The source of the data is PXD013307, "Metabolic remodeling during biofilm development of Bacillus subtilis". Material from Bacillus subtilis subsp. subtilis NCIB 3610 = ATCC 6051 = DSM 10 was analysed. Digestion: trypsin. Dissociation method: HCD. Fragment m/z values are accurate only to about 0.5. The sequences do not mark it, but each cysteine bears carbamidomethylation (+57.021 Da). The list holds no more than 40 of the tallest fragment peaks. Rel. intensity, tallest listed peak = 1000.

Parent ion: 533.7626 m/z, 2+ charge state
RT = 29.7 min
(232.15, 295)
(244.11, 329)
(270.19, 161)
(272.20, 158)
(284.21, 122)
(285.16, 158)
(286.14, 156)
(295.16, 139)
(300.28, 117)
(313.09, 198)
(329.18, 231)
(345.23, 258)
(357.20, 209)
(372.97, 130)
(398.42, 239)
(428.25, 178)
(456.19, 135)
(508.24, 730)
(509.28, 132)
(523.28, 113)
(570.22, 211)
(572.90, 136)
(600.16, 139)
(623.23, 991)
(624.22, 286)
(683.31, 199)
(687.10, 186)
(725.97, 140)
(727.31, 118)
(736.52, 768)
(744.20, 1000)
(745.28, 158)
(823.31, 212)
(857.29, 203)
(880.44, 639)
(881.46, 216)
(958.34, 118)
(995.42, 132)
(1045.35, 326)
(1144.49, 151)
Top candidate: ADGSLDYIGR
Posterior probability: 99%
Runners-up: none found
Mods: none | Calculated mass: 1065.5091 Da | Backbone bonds with an ion: 8 of 9 | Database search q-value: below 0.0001 | From protein: Dimodular nonribosomal peptide synthase (dhbF, P45745) | Protein's organism: Bacillus subtilis | Observed mass: 1065.511 Da
Explained peaks: {"y2": 232.15, "y3": 345.23, "y4": 508.24, "y5": 623.23, "y6": 736.52, "y7": 823.31, "y8": 880.44, "y9": 995.42, "b3": 244.11, "b4-H2O": 313.09, "y4 isotope": 509.28, "y5 isotope": 624.22, "y8 isotope": 881.46}